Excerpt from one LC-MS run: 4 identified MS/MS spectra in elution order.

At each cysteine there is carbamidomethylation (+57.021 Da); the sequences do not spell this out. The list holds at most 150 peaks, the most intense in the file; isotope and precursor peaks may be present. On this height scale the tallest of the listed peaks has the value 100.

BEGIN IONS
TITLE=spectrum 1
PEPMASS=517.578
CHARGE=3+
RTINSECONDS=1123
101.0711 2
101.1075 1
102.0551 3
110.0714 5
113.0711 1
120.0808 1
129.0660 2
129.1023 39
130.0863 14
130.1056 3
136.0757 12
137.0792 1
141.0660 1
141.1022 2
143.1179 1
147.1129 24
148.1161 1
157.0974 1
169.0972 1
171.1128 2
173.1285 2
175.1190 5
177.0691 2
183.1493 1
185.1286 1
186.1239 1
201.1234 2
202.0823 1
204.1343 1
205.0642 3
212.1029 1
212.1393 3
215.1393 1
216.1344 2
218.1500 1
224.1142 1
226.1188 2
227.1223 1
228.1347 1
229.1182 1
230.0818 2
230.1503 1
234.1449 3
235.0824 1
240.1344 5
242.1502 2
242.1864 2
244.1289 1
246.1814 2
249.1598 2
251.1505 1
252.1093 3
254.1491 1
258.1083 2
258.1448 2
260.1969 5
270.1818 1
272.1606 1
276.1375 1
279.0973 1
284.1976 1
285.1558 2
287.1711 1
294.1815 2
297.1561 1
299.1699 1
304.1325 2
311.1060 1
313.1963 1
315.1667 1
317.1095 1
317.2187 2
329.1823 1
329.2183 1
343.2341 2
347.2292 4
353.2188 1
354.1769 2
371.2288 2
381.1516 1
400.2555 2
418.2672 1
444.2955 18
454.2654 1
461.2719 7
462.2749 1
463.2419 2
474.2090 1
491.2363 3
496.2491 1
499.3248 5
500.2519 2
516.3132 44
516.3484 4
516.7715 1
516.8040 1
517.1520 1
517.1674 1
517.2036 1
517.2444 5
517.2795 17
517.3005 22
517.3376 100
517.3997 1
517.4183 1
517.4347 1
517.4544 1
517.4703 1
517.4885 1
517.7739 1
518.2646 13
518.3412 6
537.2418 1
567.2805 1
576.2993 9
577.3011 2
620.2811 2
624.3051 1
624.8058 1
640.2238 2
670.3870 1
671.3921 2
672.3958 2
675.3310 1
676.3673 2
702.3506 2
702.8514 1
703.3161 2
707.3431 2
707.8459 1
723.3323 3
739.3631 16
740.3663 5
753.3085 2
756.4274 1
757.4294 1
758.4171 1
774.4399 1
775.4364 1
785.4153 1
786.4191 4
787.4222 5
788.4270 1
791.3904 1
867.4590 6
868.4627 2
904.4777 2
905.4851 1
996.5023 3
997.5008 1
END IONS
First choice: M[Oxidation]GVNHEKYDNSLK, 0.99
Assigned peaks: 101.1075 immonium K; 102.0551 immonium E; 110.0714 immonium H; 129.1023 y1-H2O; 130.0863 y1-NH3; 130.1056 y1-H2O 13C; 136.0757 immonium Y; 137.0792 immonium Y 13C; 141.0660 b2-CH4SO; 147.1129 y1; 148.1161 y1 13C; 177.0691 a2; 205.0642 b2; 240.1344 b3-CH4SO; 242.1864 y2-H2O; 260.1969 y2; 276.1375 a3; 297.1561 int. NSL-H2O; 304.1325 b3; 315.1667 int. NSL; 317.1095 int. DNS; 329.2183 y3-H2O; 347.2292 y3; 354.1769 b4-CH4SO; 381.1516 int. NHE; 461.2719 y4; 462.2749 y4 13C; 491.2363 b5-CH4SO; 496.2491 prec-CH4SO^3; 567.2805 y9^2; 576.2993 y5; 577.3011 y5 13C; 620.2811 b6-CH4SO; 624.3051 y10^2; 624.8058 y10^2 13C; 702.3506 y12^2; 702.8514 y12^2 13C; 739.3631 y6; 740.3663 y6 13C; 867.4590 y7; 868.4627 y7 13C; 996.5023 y8; 997.5008 y8 13C

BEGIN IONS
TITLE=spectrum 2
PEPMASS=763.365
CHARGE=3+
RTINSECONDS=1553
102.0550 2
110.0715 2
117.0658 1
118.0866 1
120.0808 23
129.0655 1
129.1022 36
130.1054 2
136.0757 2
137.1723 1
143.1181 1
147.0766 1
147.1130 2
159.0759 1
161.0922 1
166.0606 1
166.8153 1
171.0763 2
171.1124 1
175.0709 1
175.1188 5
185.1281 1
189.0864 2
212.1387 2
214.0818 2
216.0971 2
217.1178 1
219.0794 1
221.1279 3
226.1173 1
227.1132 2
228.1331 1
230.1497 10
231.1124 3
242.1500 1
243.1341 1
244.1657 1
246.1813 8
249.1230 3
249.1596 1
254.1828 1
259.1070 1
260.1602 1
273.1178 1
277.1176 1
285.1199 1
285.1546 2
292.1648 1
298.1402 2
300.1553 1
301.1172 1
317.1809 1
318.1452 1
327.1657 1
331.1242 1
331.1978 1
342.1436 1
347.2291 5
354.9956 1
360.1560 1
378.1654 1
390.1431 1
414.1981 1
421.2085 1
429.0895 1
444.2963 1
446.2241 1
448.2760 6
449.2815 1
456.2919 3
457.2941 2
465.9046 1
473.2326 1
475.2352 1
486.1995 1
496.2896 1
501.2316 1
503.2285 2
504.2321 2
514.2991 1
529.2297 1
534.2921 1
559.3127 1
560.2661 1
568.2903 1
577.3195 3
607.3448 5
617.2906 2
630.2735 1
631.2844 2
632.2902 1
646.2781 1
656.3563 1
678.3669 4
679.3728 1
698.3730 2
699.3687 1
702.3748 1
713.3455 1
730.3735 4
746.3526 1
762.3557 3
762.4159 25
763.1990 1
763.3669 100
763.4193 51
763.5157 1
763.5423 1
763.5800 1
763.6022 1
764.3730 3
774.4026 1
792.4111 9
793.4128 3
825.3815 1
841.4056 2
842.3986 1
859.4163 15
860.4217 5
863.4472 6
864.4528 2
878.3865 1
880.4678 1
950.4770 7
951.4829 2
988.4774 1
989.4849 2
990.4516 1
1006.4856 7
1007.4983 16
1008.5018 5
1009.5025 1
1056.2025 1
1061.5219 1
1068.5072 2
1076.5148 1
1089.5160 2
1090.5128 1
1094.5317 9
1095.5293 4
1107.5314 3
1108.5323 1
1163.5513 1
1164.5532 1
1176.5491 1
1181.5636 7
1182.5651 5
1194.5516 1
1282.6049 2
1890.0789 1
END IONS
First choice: TKSENGLEFTSSGSANTETTKV, 0.98
Assigned peaks: 102.0550 immonium E; 118.0866 y1; 120.0808 immonium F; 143.1181 int. GL-CO; 147.0766 int. SS-CO; 159.0759 int. SA; 161.0922 int. TS-CO; 171.0763 int. TS-H2O; 171.1124 int. GL; 175.0709 int. SS; 189.0864 int. TS; 212.1387 b2-H2O; 216.0971 int. NT; 221.1279 int. FT-CO; 230.1497 b2; 231.1124 int. FT-H2O; 243.1341 int. LE; 246.1813 y2; 249.1230 int. FT; 259.1070 int. EF-H2O; 273.1178 int. SAN; 277.1176 int. EF; 285.1546 int. NGL; 300.1553 b3-NH3; 317.1809 b3; 331.1242 int. SEN; 331.1978 int. TTK; 347.2291 y3; 360.1560 int. EFT-H2O; 378.1654 int. EFT; 414.1981 int. ENGL; 421.2085 b8-H2O^2; 446.2241 b4; 448.2760 y4; 449.2815 y4 13C; 559.3127 y5-H2O; 560.2661 b5; 577.3195 y5; 617.2906 b6; 678.3669 y6; 679.3728 y6 13C; 702.3748 a7; 713.3455 b7-NH3; 730.3735 b7; 763.3669 prec^3; 774.4026 y7-H2O; 792.4111 y7; 793.4128 y7 13C; 841.4056 b8-H2O; 859.4163 b8; 860.4217 b8 13C; 863.4472 y8; 864.4528 y8 13C; 950.4770 y9; 951.4829 y9 13C; 988.4774 b9-H2O; 989.4849 y10-H2O; 1006.4856 b9; 1007.4983 y10; 1008.5018 y10 13C; 1009.5025 y10 13C2; 1076.5148 y11-H2O; 1089.5160 b10-H2O; 1090.5128 b10-H2O 13C; 1094.5317 y11; 1095.5293 y11 13C; 1107.5314 b10; 1108.5323 b10 13C; 1163.5513 y12-H2O; 1164.5532 y12-H2O 13C; 1176.5491 b11-H2O; 1181.5636 y12; 1182.5651 y12 13C; 1282.6049 y13

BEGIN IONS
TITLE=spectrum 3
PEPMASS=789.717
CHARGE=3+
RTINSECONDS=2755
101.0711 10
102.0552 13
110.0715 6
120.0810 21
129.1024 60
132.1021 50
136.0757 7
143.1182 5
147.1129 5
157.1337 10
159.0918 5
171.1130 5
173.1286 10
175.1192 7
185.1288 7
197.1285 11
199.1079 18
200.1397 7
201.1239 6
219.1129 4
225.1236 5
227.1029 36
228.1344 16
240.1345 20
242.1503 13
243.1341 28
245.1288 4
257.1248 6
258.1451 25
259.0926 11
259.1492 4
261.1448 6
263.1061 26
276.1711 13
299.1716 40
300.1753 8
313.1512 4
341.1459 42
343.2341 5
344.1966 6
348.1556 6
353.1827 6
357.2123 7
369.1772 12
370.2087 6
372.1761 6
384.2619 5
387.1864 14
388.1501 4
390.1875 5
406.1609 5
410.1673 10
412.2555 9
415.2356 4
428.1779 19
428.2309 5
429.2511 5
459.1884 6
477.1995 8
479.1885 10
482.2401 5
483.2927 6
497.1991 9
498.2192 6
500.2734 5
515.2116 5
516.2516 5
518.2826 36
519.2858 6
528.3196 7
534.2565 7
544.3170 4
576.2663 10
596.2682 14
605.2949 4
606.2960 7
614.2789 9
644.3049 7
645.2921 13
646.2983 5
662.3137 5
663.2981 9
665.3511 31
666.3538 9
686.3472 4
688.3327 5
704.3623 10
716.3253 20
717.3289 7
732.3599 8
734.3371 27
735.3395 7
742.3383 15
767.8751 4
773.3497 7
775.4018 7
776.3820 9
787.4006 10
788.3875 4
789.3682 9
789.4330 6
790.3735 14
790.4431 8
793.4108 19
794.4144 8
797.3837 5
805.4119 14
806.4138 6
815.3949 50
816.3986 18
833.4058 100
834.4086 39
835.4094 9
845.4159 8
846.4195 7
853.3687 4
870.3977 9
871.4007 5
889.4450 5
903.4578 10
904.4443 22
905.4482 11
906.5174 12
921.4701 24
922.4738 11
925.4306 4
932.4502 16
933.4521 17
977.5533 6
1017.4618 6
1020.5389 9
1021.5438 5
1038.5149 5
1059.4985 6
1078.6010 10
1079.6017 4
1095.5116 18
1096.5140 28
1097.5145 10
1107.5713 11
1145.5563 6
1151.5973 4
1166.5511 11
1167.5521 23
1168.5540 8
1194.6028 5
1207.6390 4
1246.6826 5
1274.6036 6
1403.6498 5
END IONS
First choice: EKEEFAVPENSSVQQFKEEI, 0.99
Assigned peaks: 101.0711 immonium Q; 102.0552 a1; 120.0810 immonium F; 132.1021 y1; 143.1182 int. AV-CO; 171.1130 int. AV; 197.1285 int. VP; 199.1079 int. PE-CO; 200.1397 int. VQ-CO; 219.1129 int. FA; 227.1029 int. PE; 228.1344 int. VQ; 240.1345 b2-H2O; 243.1341 y2-H2O; 257.1248 int. QQ; 258.1451 b2; 259.0926 int. EE; 259.1492 b2 13C; 261.1448 y2; 276.1711 int. FK; 341.1459 int. PEN; 348.1556 int. EFA; 369.1772 b3-H2O; 372.1761 y3-H2O; 387.1864 b3; 388.1501 int. EEF-H2O; 390.1875 y3; 406.1609 int. EEF; 415.2356 int. FAVP; 428.1779 int. PENS; 477.1995 int. EEFA; 498.2192 b4-H2O; 500.2734 y4-H2O; 515.2116 int. PENSS; 518.2826 y4; 519.2858 y4 13C; 534.2565 int. KEEF; 614.2789 int. PENSSV; 645.2921 b5-H2O; 646.2983 b5-H2O 13C; 663.2981 b5; 665.3511 y5; 666.3538 y5 13C; 716.3253 b6-H2O; 717.3289 b6-H2O 13C; 734.3371 b6; 735.3395 b6 13C; 767.8751 y13^2; 775.4018 y6-H2O; 776.3820 y6-NH3; 793.4108 y6; 794.4144 y6 13C; 805.4119 a7; 806.4138 a7 13C; 815.3949 b7-H2O; 816.3986 b7-H2O 13C; 833.4058 b7; 834.4086 b7 13C; 835.4094 b7 13C2; 903.4578 y7-H2O; 904.4443 y7-NH3; 905.4482 y7-NH3 13C; 921.4701 y7; 922.4738 y7 13C; 925.4306 b16^2; 1020.5389 y8; 1021.5438 y8 13C; 1059.4985 b9; 1107.5713 y9; 1194.6028 y10

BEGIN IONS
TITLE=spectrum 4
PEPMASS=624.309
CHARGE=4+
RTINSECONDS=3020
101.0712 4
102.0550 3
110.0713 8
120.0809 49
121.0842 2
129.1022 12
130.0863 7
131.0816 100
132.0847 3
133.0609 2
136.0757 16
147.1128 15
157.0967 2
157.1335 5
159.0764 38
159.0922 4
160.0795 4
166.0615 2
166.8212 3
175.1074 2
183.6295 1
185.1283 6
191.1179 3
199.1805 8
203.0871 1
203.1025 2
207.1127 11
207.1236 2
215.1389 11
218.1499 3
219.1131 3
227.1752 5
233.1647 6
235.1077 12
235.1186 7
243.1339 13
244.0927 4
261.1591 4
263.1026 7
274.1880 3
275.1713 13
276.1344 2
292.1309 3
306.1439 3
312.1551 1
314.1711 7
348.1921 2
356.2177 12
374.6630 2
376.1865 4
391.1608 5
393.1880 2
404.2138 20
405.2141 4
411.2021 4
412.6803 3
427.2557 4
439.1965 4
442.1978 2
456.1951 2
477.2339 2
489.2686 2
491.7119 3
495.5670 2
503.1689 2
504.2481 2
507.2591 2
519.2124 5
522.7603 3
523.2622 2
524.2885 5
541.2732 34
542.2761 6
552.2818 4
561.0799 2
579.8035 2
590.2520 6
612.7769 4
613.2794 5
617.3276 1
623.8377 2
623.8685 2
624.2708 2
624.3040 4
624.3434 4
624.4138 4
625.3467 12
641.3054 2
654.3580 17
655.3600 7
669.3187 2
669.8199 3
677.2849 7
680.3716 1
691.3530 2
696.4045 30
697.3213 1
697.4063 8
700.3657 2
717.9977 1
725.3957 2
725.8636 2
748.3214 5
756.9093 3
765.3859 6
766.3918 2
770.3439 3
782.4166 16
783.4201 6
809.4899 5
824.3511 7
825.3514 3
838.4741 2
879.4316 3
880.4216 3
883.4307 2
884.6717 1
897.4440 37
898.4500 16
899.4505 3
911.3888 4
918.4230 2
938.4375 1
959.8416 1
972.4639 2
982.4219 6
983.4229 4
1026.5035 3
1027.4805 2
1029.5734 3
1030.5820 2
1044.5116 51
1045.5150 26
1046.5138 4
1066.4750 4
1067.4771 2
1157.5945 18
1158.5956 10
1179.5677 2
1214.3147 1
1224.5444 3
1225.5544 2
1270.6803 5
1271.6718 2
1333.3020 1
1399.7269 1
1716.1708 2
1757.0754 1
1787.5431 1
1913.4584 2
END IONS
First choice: SAPHM[Oxidation]HAYALELLFDQLHEGAK, 0.99
Assigned peaks: 101.0712 immonium Q; 102.0550 immonium E; 110.0713 immonium H; 120.0809 immonium F; 121.0842 immonium F 13C; 129.1022 y1-H2O; 130.0863 y1-NH3; 131.0816 a2; 132.0847 a2 13C; 136.0757 immonium Y; 147.1128 y1; 157.1335 int. AL-CO; 159.0764 b2; 160.0795 b2 13C; 185.1283 int. AL; 199.1805 int. LL-CO; 207.1127 int. AY-CO; 207.1236 int. PH-CO; 215.1389 int. LE-CO; 218.1499 y2; 227.1752 int. LL; 233.1647 int. LF-CO; 235.1077 int. AY; 235.1186 int. PH; 243.1339 int. LE; 244.0927 int. DQ; 261.1591 int. LF; 263.1026 int. FD; 275.1713 y3; 306.1439 int. AYA; 314.1711 int. ALE; 348.1921 int. YAL; 356.2177 int. LEL; 374.6630 b7^2; 376.1865 int. LFD; 391.1608 int. FDQ; 393.1880 b4; 404.2138 y4; 405.2141 y4 13C; 427.2557 int. ALEL; 456.1951 b8^2; 477.2339 int. YALE; 489.2686 int. LLFD; 491.7119 b9^2; 504.2481 int. LFDQ; 519.2124 int. PHM[Oxidation]H; 522.7603 y9^2; 523.2622 y9^2 13C; 541.2732 y5; 542.2761 y5 13C; 590.2520 int. PHM[Oxidation]HA; 612.7769 b11^2; 613.2794 b11^2 13C; 654.3580 y6; 655.3600 y6 13C; 669.3187 b12^2; 669.8199 b12^2 13C; 677.2849 b6; 691.3530 y12-H2O^2; 700.3657 y12^2; 725.8636 b13^2; 748.3214 b7; 756.9093 y13^2; 765.3859 y7-NH3; 766.3918 y7-NH3 13C; 782.4166 y7; 783.4201 y7 13C; 879.4316 y8-H2O; 880.4216 y8-NH3; 897.4440 y8; 898.4500 y8 13C; 899.4505 y8 13C2; 911.3888 b8; 918.4230 b9-CH4SO; 982.4219 b9; 983.4229 b9 13C; 1026.5035 y9-H2O; 1027.4805 y9-NH3; 1044.5116 y9; 1045.5150 y9 13C; 1046.5138 y9 13C2; 1157.5945 y10; 1158.5956 y10 13C; 1224.5444 b11; 1225.5544 b11 13C; 1270.6803 y11; 1399.7269 y12

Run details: The origin of the sample is Homo sapiens. Sample conditions: clinical group: histologically normal; time: adult; material: B cells; extract: basic reversed-phase peptide fractionation; method: basic reversed-phase fractionation, LTQ Orbitrap Velos; fraction: 17. Fragmentation technique: HCD.